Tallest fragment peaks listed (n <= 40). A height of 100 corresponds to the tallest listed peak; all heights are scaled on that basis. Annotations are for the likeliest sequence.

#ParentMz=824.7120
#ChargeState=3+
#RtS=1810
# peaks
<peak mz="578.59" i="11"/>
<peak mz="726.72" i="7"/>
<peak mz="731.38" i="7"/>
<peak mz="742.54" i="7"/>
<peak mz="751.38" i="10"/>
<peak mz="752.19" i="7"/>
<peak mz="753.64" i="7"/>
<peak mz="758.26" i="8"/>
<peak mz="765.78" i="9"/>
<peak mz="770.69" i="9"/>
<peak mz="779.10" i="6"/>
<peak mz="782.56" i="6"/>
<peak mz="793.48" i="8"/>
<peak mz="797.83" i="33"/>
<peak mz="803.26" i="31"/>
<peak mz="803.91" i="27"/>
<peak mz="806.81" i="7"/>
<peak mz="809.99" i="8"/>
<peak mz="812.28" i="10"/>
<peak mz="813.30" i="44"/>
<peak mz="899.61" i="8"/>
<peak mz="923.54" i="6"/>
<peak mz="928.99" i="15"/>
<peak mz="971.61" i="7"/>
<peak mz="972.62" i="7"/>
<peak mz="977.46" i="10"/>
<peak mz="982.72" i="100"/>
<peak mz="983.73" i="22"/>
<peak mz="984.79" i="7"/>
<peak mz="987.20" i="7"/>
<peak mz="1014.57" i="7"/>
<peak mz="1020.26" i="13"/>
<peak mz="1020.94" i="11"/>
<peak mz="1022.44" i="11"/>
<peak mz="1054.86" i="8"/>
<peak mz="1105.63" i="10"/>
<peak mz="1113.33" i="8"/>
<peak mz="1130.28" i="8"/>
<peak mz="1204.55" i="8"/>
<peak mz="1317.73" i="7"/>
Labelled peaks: -
Likeliest peptide: none found
Observed mass: 2471.114 Da

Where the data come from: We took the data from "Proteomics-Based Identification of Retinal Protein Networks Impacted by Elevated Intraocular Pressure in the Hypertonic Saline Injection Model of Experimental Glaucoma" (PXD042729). Taxonomy: Rattus norvegicus. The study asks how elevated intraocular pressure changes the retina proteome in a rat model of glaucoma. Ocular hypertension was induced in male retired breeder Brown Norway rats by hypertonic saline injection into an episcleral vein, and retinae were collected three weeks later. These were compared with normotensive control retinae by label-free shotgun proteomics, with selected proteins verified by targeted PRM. Sample conditions: strain: Brown Norway; material: retina; health: ocular hypertension; treatment: hypertonic saline episcleral vein injection; time: 3 weeks after ocular hypertension. The proteins underwent trypsin digestion. The instrument in this experiment was LTQ Orbitrap Velos. Fragments were measured at unit resolution, so match them within 0.5 m/z.